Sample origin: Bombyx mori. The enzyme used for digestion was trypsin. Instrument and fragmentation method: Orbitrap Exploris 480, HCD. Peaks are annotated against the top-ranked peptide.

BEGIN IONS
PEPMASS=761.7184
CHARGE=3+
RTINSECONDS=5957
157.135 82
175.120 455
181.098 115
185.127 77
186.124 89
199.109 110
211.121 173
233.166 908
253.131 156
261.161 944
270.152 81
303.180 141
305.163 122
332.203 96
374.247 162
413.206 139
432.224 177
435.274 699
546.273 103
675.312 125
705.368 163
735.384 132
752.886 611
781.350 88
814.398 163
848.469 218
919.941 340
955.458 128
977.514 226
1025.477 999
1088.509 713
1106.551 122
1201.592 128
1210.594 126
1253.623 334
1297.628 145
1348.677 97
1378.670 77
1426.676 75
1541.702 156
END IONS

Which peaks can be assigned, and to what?
* 175.12 = y1 +R
* 303.18 = y2 +Q
* 432.22 = y3 +E
* 781.35 = y6 +SFD
* 1025.48 = y8 +PF
* 1210.59 = y10 +GK
* 1297.63 = y11 +S
* 1426.68 = y12 +E
* 1541.70 = y13 +D
* 919.94 = y16++ +PTV
* 955.46 = y17++ +A
* 261.16 = b2 +IF
* 374.25 = b3 +I
* 233.17 = a2
* 181.10 = int PT-H2O
* 186.12 = int GK
* 199.11 = int PT
* 413.21 = int PTVD

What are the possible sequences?
IFIAPTVDESGKPFSFDEQR (almost certain)